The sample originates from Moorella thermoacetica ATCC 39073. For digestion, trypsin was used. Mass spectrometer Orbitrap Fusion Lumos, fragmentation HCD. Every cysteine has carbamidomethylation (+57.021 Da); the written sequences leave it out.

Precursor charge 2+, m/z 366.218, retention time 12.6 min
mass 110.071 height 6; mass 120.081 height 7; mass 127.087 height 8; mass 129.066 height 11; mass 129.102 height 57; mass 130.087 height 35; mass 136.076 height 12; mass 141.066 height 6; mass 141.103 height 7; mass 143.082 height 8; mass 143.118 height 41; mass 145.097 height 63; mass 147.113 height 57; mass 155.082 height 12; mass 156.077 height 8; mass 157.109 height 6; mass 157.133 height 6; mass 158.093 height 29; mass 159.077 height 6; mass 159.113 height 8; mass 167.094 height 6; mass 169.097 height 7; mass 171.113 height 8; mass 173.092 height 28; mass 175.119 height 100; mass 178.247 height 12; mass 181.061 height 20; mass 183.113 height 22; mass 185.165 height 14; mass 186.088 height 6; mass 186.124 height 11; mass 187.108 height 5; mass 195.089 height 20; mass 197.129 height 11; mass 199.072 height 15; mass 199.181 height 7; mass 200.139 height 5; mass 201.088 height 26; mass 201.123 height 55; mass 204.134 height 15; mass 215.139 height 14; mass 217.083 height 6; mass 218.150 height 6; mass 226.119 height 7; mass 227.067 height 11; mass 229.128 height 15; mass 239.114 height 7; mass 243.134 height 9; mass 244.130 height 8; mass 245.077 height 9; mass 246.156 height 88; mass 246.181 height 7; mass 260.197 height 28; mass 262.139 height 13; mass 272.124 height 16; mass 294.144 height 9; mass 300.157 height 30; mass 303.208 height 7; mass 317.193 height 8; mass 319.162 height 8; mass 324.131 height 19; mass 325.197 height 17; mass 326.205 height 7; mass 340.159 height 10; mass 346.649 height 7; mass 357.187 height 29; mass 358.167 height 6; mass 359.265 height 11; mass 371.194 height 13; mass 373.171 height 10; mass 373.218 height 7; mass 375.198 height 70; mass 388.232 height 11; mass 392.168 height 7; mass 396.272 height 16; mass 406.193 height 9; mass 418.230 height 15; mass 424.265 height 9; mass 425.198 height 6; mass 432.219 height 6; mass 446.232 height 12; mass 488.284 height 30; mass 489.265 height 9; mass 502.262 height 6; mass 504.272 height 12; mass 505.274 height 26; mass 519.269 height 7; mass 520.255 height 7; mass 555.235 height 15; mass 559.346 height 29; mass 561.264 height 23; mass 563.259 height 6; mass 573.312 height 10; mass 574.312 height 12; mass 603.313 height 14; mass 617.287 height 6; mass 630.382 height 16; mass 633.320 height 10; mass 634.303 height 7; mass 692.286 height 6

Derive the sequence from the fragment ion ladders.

Precursor (2+) at m/z 366.218: neutral mass 730.421 Da.

Here is the y series, read from the C-terminus and starting from water plus a proton (19.018):
y1 147.113: +128.095 = K
y2 260.197: +113.084 = L/I
y3 359.265: +99.068 = V
y5 559.346: +200.081 = a gap consistent with A + E
y6 630.382: +71.036 = A
Interval from the last y ion to the full peptide (MH+): 101.05 = T

b series | from N-terminus | start H+ (1.007):
b2 173.092: +172.085 = a gap consistent with A + T
b3 244.130: +71.038 = A
b4 373.171: +129.041 = E
Difference between MH+ less water and the last b ion: 340.25 = residues not identified by this step

The matching sequence is TAAEVIK, which has a calculated mass of 730.423 Da. These steps cannot tell L from I.

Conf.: 0.99
Peak annotations:
- a2+, 145.097
- y1+, 147.113
- y1-H2O+, 129.102
- y1-NH3+, 130.087
- y5+, 559.346
- y2+, 260.197
- b2+, 173.092
- y6+, 630.382
- b2-H2O+, 155.082
- y3+, 359.265
- b4+, 373.171
- b3+, 244.130
- b3-H2O+, 226.119